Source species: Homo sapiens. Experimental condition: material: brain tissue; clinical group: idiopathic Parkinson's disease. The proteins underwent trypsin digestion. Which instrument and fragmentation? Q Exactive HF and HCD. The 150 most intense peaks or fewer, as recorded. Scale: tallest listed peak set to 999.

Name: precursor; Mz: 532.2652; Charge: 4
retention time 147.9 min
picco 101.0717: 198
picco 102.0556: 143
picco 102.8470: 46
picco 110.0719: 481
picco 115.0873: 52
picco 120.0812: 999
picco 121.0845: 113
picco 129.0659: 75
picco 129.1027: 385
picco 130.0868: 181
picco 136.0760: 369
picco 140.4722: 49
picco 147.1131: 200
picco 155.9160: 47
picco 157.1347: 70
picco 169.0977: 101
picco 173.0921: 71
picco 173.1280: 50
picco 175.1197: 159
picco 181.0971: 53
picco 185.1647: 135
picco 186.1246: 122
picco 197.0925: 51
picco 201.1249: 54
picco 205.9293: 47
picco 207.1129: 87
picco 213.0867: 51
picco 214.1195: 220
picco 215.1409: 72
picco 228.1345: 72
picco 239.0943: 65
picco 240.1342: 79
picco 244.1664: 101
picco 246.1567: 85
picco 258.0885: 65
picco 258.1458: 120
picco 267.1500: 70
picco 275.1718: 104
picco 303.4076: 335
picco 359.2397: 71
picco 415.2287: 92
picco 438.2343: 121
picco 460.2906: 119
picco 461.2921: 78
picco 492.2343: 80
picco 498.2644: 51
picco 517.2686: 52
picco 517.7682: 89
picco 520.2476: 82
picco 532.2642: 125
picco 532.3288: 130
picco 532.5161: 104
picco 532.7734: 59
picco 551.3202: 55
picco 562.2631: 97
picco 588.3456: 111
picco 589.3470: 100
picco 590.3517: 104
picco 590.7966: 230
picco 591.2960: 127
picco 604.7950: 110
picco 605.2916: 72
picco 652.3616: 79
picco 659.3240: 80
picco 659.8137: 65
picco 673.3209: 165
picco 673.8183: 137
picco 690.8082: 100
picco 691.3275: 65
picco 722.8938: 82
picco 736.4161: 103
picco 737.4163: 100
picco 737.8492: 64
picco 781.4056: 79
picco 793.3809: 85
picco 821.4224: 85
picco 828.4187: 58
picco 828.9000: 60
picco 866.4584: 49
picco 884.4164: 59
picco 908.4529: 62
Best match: unidentified
Neutral mass: 2125.032 Da